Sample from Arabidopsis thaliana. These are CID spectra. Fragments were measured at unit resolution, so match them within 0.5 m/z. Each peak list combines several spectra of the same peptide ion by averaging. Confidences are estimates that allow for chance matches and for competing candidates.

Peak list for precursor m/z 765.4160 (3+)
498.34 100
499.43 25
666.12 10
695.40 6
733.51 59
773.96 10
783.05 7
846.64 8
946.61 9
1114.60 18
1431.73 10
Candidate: (itraq4)-VPIIC(cam)TGNDFSTLYAPLIR
ID confidence: tentative
What each peak is: 498.34 is y4, 946.61 is y8, 733.51 is y13++, 1114.60 is b9, 666.12 is b11-H2O++, 1431.73 is b12-H2O, 499.43 is y4 13C